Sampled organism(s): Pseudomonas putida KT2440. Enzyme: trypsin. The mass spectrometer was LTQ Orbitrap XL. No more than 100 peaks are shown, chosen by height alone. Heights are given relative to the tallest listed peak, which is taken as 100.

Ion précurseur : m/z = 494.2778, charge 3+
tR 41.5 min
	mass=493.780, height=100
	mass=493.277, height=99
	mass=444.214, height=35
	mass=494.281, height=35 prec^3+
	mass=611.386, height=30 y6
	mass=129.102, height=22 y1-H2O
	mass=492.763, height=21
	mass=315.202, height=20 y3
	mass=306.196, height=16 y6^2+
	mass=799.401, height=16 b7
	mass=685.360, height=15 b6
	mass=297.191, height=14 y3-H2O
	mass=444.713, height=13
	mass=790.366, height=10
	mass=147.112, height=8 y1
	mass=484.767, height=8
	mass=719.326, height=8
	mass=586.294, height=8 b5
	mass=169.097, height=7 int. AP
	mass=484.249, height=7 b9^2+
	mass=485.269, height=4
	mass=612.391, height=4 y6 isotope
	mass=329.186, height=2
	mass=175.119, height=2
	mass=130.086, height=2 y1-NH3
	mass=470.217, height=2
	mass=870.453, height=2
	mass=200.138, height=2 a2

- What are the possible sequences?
    NLRDSVNAPAKPAK (0.99)

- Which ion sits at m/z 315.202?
  Assignment for m/z 315.202: y3, i.e. the last 3 residues (PAK), charge 1+.

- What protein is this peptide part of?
  DNA-binding protein HU-alpha (hupA, Q88C70), residues 83 to 96.

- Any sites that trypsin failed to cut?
  Cleavage did not occur after R3; the total is 1.